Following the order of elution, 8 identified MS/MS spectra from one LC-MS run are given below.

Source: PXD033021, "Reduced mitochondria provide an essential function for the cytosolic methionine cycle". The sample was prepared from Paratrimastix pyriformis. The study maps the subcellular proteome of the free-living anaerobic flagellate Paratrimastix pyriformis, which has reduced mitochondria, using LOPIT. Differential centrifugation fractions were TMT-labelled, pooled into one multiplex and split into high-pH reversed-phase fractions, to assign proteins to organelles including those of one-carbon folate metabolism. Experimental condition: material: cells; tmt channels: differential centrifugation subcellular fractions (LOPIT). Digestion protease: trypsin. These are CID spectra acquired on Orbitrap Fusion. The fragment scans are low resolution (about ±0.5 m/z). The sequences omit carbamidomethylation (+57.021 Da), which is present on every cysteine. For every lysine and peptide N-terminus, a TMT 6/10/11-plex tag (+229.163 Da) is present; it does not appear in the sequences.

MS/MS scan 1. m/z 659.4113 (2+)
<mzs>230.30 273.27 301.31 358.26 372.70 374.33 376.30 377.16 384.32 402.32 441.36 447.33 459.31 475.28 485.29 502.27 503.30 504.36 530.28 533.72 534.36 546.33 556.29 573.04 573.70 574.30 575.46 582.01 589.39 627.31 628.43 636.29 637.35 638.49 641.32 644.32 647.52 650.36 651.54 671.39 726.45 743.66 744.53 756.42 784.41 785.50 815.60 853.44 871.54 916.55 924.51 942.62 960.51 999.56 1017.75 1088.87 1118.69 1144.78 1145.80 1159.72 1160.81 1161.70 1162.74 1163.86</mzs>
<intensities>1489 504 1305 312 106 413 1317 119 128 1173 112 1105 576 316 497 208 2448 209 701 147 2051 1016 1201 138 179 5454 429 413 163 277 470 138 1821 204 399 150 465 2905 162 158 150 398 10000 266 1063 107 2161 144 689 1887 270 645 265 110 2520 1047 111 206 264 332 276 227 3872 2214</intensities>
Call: ATTAPISAK
Confidence: 0.99
Molecular formula: C53[13C]8H106N12[15N]2O17
Mass error: +0.8 ppm
Labelled peaks: 376.30 -> y1, 447.33 -> y2, 534.36 -> y3, 647.52 -> y4, 744.53 -> y5, 815.60 -> y6, 916.55 -> y7, 1017.75 -> y8, 301.31 -> b1, 402.32 -> b2, 503.30 -> b3, 574.30 -> b4, 671.39 -> b5, 784.41 -> b6, 871.54 -> b7, 942.62 -> b8, 358.26 -> y1-H2O, 726.45 -> y5-H2O, 384.32 -> b2-H2O, 485.29 -> b3-H2O, 556.29 -> b4-H2O, 924.51 -> b8-H2O, 273.27 -> a1, 374.33 -> a2, 475.28 -> a3, 546.33 -> a4, 756.42 -> a6, 650.36 -> p-H2O 2+, 377.16 -> y1 iso1, 504.36 -> b3 iso1, 575.46 -> b4 iso1, 785.50 -> b6 iso1

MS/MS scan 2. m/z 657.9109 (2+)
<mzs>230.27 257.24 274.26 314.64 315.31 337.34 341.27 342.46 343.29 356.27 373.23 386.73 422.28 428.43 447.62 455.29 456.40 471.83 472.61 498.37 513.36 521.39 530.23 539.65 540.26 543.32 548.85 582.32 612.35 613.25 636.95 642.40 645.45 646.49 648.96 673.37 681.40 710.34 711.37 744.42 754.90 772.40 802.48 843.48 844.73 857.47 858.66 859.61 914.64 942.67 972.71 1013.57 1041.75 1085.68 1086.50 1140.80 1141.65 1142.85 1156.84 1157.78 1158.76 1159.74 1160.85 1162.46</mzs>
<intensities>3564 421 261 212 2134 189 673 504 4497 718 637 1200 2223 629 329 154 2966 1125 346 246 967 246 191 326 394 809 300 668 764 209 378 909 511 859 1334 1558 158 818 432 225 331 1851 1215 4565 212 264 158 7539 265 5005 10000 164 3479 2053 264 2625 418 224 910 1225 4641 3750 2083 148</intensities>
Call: LLGCVAVVVR
Confidence: 0.99
Molecular formula: C56[13C]4H108N15[15N]O14S
Mass error: +1.2 ppm
Labelled peaks: 274.26 -> y2, 373.23 -> y3, 543.32 -> y5, 642.40 -> y6, 802.48 -> y7, 859.61 -> y8, 972.71 -> y9, 343.29 -> b1, 456.40 -> b2, 513.36 -> b3, 673.37 -> b4, 772.40 -> b5, 843.48 -> b6, 942.67 -> b7, 1041.75 -> b8, 1140.80 -> b9, 257.24 -> y2-NH3, 356.27 -> y3-NH3, 455.29 -> y4-NH3, 315.31 -> a1, 428.43 -> a2, 645.45 -> a4, 744.42 -> a5, 914.64 -> a7, 648.96 -> p-H2O 2+, 1141.65 -> b9 iso1

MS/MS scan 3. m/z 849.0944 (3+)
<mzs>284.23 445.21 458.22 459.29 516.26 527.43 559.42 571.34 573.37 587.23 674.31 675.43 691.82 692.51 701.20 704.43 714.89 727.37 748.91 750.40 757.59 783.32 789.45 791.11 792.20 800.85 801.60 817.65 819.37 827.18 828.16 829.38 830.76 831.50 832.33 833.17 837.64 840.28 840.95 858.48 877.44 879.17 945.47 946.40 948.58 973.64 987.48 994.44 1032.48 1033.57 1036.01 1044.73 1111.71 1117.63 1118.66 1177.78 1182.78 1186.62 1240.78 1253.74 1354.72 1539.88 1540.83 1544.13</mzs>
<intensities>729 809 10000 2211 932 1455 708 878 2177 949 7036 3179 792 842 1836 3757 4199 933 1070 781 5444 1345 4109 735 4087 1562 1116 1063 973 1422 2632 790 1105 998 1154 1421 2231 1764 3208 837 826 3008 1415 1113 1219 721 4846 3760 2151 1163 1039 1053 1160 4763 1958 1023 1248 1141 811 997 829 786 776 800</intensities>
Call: LLAM(ox)PSDGSPADLSVGDTDPSVR
Confidence: 0.90
Molecular formula: C104[13C]4H178N27[15N]O40S
Mass error: +1.3 ppm
Labelled peaks: 458.22 -> y4, 674.31 -> y6, 789.45 -> y7, 945.47 -> y9, 1032.48 -> y10, 714.89 -> y14 2+, 527.43 -> b3, 858.48 -> b6, 973.64 -> b7, 1117.63 -> b9, 559.42 -> b9 2+, 701.20 -> b12 2+, 757.59 -> b13 2+, 800.85 -> b14 2+, 879.17 -> b16 2+, 987.48 -> b18 2+, 1044.73 -> b19 2+, 691.82 -> b12-H2O 2+, 792.20 -> b14-H2O 2+, 573.37 -> y5 or y11 2+, 459.29 -> y4 iso1, 675.43 -> y6 iso1, 1033.57 -> y10 iso1, 1118.66 -> b9 iso1

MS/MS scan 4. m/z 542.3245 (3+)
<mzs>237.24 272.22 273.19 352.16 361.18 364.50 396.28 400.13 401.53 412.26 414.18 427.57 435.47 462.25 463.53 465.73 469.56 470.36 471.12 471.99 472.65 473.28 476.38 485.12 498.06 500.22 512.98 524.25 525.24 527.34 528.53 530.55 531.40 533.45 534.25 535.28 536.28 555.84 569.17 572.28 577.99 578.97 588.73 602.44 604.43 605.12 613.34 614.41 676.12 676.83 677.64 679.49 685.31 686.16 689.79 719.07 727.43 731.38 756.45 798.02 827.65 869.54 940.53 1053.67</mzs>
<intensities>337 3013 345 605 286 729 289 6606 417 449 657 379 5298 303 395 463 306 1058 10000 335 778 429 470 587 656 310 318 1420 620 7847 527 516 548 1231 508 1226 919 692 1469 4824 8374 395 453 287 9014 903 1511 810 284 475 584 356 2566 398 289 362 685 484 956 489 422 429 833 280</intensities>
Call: ALAELAAAITAQPR
Confidence: 0.99
Molecular formula: C69[13C]4H126N19[15N]O21
Mass error: +0.4 ppm
Labelled peaks: 272.22 -> y2, 400.13 -> y3, 572.28 -> y5, 685.31 -> y6, 756.45 -> y7, 727.43 -> b5, 869.54 -> b7, 435.47 -> b7 2+, 940.53 -> b8, 1053.67 -> b9, 527.34 -> b9 2+, 577.99 -> b10 2+, 613.34 -> b11 2+, 396.28 -> b2-H2O, 604.43 -> b11-H2O 2+, 471.12 -> y4 or b8 2+, 686.16 -> y6 iso1

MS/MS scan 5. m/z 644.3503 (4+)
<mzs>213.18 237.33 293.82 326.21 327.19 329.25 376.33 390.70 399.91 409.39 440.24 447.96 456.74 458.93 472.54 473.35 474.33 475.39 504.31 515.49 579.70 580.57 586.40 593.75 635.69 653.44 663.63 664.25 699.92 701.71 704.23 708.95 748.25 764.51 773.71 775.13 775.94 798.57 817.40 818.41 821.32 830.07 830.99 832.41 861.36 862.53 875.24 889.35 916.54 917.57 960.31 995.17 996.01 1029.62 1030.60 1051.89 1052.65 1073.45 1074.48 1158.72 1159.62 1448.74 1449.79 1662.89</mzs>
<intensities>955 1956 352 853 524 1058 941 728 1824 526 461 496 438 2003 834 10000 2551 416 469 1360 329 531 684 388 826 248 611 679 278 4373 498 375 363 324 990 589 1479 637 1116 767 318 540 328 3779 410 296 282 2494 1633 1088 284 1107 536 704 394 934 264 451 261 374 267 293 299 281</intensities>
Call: VPYDIVLEM(ox)DEINPDLPK
Confidence: 0.99
Molecular formula: C111[13C]8H190N22[15N]2O36S
Mass error: +0.6 ppm
Labelled peaks: 376.33 -> y1, 473.35 -> y2, 237.33 -> y2 2+, 586.40 -> y3, 293.82 -> y3 2+, 798.57 -> y5, 399.91 -> y5 2+, 456.74 -> y6 2+, 635.69 -> y9 2+, 708.95 -> y10 2+, 773.71 -> y11 2+, 830.07 -> y12 2+, 329.25 -> b1, 817.40 -> b5, 916.54 -> b6, 458.93 -> b6 2+, 1029.62 -> b7, 515.49 -> b7 2+, 1158.72 -> b8, 653.44 -> b9 2+, 1662.89 -> b12, 832.41 -> b12 2+, 889.35 -> b13 2+, 995.17 -> b15 2+, 1051.89 -> b16 2+, 699.92 -> y10-H2O 2+, 764.51 -> y11-H2O 2+, 701.71 -> b10-H2O 2+ or b16 3+, 474.33 -> y2 iso1, 917.57 -> b6 iso1, 1030.60 -> b7 iso1, 1159.62 -> b8 iso1

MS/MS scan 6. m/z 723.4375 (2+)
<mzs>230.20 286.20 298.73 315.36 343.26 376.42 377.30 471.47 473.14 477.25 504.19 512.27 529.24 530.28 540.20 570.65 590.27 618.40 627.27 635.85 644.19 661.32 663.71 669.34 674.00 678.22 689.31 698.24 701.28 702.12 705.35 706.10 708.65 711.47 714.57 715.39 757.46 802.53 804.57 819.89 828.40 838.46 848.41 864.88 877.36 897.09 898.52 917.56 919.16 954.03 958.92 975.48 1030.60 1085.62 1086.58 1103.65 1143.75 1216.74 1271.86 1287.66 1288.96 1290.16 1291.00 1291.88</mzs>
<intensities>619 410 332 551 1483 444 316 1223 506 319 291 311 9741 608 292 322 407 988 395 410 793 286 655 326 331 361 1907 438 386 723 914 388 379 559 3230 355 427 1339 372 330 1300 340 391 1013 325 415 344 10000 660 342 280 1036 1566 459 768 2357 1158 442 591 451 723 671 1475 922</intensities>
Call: LQFAIDLLQR
Confidence: 0.99
Molecular formula: C64[13C]4H113N16[15N]O17
Mass error: -0.0 ppm
Labelled peaks: 529.24 -> y4, 757.46 -> y6, 828.40 -> y7, 975.48 -> y8, 1103.65 -> y9, 343.26 -> b1, 471.47 -> b2, 618.40 -> b3, 689.31 -> b4, 802.53 -> b5, 917.56 -> b6, 1030.60 -> b7, 1143.75 -> b8, 1271.86 -> b9, 286.20 -> y2-NH3, 512.27 -> y4-NH3, 627.27 -> y5-NH3, 1085.62 -> y9-H2O, 1086.58 -> y9-NH3, 315.36 -> a1, 714.57 -> p-H2O 2+, 530.28 -> y4 iso1

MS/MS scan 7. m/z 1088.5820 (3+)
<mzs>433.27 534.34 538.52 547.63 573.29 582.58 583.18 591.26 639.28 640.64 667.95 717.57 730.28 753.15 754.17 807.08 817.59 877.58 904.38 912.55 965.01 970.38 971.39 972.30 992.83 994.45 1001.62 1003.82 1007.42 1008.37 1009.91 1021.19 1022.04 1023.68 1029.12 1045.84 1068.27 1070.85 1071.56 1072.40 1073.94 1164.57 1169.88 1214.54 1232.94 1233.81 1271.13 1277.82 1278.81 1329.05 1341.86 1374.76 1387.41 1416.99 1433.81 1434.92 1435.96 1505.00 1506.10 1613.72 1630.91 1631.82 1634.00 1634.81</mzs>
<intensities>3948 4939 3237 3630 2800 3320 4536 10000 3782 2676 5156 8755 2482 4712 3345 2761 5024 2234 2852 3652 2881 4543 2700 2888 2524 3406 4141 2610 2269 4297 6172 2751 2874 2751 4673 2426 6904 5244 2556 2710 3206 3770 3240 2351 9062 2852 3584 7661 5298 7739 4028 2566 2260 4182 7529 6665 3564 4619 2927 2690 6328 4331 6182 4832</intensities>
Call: CLVQLSYAIGVAEPTSIYVDTYGTGK
Confidence: 0.99
Molecular formula: C142[13C]8H237N31[15N]2O45S
Mass error: +1.2 ppm
Labelled peaks: 433.27 -> y2, 534.34 -> y3, 591.26 -> y4, 970.38 -> y7, 1232.94 -> y9, 1630.91 -> y13, 994.45 -> y17 2+, 730.28 -> b4, 1164.57 -> b8, 1277.82 -> b9, 1433.81 -> b11, 1505.00 -> b12, 1634.00 -> b13, 817.59 -> b13 2+, 573.29 -> y4-H2O, 1214.54 -> y9-H2O, 807.08 -> y13-H2O 2+, 971.39 -> y7 iso1, 1233.81 -> y9 iso1, 1278.81 -> b9 iso1, 1434.92 -> b11 iso1, 1506.10 -> b12 iso1, 1631.82 -> y13 iso1, 1634.81 -> b13 iso1

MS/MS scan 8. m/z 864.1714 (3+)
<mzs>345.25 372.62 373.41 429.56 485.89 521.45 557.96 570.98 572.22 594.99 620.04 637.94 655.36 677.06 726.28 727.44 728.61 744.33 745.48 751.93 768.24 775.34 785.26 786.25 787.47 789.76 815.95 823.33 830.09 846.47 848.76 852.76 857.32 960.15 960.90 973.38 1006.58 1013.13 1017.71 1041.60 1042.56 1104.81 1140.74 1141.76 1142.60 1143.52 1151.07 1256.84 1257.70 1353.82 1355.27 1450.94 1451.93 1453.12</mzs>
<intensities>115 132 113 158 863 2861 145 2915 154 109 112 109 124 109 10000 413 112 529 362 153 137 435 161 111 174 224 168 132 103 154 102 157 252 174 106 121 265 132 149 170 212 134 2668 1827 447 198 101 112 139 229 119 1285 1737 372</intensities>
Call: DINTAIIAVPPPAAGPAFLPFLR
Confidence: 0.90
Molecular formula: C121[13C]4H197N28[15N]O30
Mass error: +1.5 ppm
Labelled peaks: 1353.82 -> y13, 1450.94 -> y14, 726.28 -> y14 2+, 744.33 -> b5, 857.32 -> b6, 485.89 -> b7 2+, 521.45 -> b8 2+, 1140.74 -> b9, 570.98 -> b9 2+, 1141.76 -> b9 iso1